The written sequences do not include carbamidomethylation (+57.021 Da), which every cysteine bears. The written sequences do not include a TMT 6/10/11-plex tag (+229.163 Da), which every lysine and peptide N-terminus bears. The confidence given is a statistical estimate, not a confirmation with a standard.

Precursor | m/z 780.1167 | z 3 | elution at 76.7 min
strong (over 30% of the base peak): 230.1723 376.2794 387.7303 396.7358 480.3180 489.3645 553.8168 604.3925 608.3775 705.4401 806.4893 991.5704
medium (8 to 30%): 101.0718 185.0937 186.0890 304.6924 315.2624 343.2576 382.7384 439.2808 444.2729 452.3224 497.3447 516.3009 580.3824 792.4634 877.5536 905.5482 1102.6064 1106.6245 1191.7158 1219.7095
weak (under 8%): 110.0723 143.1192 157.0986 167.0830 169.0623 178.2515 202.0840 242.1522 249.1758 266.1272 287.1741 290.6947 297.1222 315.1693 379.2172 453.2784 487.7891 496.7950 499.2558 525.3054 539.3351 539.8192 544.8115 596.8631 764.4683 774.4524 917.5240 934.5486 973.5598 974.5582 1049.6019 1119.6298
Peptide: IHQPSISGGLQGQTTDIK [0.99]
PTMs: only the fixed ones; Elemental formula: C96[13C]8H174N26[15N]2O32; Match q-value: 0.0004; Protein: ATP-dependent Clp protease proteolytic subunit 1 (clpP1, Q250C6); Precursor neutral mass: 2337.328 Da; Peptide ends: one end was not made by the enzyme; Stretches of unproven order: P4-S5
Ion assignments: b3 = 608.3775, y2 = 489.3645, y1 = 376.2794, b2 = 480.3180, tag ion = 230.1723, y5 = 806.4893, b5^2 = 396.7358, y4 = 705.4401, y7 = 991.5704, b5-H2O^2 = 387.7303, y3 = 604.3925, b9^2 = 553.8168, b3^2 = 304.6924, b1 = 343.2576, b9 = 1106.6245, a3 = 580.3824, a1 = 315.2624, b5 = 792.4634, b6-H2O^2 = 444.2729, b6 = 905.5482, a2 = 452.3224, a6 = 877.5536, b10 = 1219.7095, internal PS = 185.0937, internal QG = 186.0890, Q immonium = 101.0718, a10 = 1191.7158, y8-NH3 = 1102.6064, b8-H2O^2 = 516.3009, internal HQ = 266.1272, b7-H2O^2 = 487.7891, b6^2 = 453.2784, internal ISGG = 315.1693, y6-NH3 = 917.5240, b7^2 = 496.7950, b8^2 = 525.3054, b5-H2O = 774.4524, y6 = 934.5486, y8 = 1119.6298, internal PS-H2O = 167.0830, H immonium = 110.0723, internal PS-CO = 157.0986, b9-H2O^2 = 544.8115, internal SGG = 202.0840, internal LQ = 242.1522, a5 = 764.4683, y7-H2O = 973.5598, b8 = 1049.6019, internal PSISGG = 499.2558

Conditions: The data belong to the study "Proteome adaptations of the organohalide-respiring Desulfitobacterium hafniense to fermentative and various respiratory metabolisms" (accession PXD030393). Organism of origin: Desulfitobacterium hafniense DCB-2. The sample: strain: DCB-2; material: cells; extract: OFF-Gel peptide fraction; fraction: 09. The peptides result from digestion with trypsin. The instrument was Orbitrap Fusion Lumos, and the fragmentation method was HCD.